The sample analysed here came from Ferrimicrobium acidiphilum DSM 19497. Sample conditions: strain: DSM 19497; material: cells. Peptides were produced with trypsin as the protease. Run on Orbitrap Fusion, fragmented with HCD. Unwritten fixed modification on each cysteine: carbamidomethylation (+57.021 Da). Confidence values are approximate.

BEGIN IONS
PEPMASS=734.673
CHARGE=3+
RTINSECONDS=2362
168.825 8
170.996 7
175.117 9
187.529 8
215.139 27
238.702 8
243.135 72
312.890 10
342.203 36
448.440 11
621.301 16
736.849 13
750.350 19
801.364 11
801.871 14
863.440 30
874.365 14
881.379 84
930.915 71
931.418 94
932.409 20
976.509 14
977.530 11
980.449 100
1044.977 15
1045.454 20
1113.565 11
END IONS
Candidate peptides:
1. LEVVCEDDEHLLELMSDR, firm
Mods: only the fixed ones
Monoisotopic mass: 2200.9980 Da
Protein match: Regulatory protein AsnC (asnC, A0A0D8FZ08)
Taxon: Ferrimicrobium acidiphilum
Order not fixed by the main ion series: D7-E9, L14-D17
Interpreted peaks: 175.117 = y1; 215.139 = a2; 243.135 = b2; 342.203 = b3; 621.301 = y5; 736.849 = y12^2+; 750.350 = y6; 801.364 = y13^2+; 801.871 = y13^2+ M+1; 863.440 = y7; 881.379 = y14^2+; 930.915 = y15^2+; 931.418 = y15^2+ M+1; 976.509 = y8; 980.449 = y16^2+; 1044.977 = y17^2+; 1113.565 = y9